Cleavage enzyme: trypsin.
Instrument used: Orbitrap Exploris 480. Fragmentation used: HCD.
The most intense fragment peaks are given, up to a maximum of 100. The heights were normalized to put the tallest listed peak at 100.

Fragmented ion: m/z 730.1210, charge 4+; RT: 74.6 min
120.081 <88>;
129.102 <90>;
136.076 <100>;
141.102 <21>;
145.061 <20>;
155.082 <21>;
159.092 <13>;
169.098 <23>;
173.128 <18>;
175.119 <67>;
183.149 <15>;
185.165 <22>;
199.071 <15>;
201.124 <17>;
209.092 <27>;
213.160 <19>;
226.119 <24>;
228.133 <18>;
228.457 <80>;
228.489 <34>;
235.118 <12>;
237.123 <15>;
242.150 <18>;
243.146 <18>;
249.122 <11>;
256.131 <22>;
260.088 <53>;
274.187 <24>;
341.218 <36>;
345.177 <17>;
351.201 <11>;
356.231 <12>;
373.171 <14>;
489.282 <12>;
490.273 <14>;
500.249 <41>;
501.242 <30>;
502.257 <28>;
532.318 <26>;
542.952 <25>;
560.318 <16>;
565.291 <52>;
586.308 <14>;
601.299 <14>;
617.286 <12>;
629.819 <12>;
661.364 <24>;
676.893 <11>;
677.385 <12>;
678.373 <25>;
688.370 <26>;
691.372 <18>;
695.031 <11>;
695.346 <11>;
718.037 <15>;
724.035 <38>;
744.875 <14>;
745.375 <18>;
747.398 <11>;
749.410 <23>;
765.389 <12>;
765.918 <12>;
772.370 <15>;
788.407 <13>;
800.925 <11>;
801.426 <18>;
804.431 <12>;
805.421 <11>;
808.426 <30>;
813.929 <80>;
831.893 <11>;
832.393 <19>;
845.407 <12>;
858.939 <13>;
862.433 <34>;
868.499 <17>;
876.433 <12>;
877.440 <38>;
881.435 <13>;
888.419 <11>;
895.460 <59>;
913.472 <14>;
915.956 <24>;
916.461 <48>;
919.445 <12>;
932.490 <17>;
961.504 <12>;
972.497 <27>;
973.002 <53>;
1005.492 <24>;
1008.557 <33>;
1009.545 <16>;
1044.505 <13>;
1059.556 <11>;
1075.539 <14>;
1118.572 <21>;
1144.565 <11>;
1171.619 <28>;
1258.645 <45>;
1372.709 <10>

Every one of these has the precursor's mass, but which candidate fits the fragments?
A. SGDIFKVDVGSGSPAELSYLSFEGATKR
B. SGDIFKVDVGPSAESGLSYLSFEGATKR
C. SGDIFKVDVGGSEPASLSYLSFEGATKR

Answer: C, SGDIFKVDVGGSEPASLSYLSFEGATKR. Matches (b and y ions) = 16 for A, 17 for B and 20 for C.

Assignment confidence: near certain, 99%
Peak annotations: 136.076 -> Y immonium; 120.081 -> F immonium; 813.929 -> y15++; 175.119 -> y1+; 895.460 -> y8+; 260.088 -> b3+; 1258.645 -> y11+; 877.440 -> y8-H2O+; 862.433 -> b8+; 1008.557 -> y9+; 808.426 -> y7+; 501.242 -> b10-NH3++; 1171.619 -> y10+; 532.318 -> y5+; 542.952 -> y15+++; 661.364 -> y6+; 256.131 -> PAS internal; 145.061 -> b2+; 345.177 -> a4+; 1075.539 -> b11+; 373.171 -> b4+; 586.308 -> y10++; 765.389 -> y14++; 629.819 -> y11++; 845.407 -> b8-NH3+; 961.504 -> b9+; 805.421 -> y15-NH3++; 1144.565 -> b12-H2O+; 747.398 -> b7+